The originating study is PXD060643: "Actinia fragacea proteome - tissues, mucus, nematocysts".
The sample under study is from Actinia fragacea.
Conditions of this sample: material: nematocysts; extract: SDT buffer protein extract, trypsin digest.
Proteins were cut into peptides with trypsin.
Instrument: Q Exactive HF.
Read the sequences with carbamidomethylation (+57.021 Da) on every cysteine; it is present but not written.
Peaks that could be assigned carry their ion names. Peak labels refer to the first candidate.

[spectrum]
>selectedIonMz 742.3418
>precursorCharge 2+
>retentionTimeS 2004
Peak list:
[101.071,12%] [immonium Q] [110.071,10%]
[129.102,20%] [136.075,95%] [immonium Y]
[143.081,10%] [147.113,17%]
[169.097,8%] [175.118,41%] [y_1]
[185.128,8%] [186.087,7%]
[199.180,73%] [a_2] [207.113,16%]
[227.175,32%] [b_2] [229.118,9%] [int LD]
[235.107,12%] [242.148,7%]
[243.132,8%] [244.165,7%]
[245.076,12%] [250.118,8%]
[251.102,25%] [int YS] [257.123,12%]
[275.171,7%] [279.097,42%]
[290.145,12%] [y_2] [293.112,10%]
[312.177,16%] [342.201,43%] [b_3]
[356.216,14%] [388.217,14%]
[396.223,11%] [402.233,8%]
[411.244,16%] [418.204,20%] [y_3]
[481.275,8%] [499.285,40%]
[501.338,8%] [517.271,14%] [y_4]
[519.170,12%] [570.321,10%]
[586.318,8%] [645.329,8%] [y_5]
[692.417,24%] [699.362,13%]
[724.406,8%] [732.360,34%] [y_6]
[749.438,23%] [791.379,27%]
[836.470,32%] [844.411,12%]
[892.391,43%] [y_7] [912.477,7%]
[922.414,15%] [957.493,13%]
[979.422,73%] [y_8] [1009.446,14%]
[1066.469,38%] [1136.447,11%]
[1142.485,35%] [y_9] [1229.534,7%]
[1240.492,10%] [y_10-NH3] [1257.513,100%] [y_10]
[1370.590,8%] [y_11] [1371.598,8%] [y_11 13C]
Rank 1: ILDYSCSQVQDR
ID confidence: 90%
Calculated mass: 1482.6773 Da
Error: -5.6 ppm
Matched intensity: 53%
Cleavages seen: 11 of 11
Source protein: ubiquitinyl hydrolase 1 (LOC116286800, A0A6P8H1G3)
Apparently also in the isolation window: YDYENVEAPPASK, charge 2, m/z 741.84; its peaks: y_1 147.113, b_2 279.097, y_4 402.233, y_5 499.285, y_6 570.321, y_7 699.362, y_9 912.477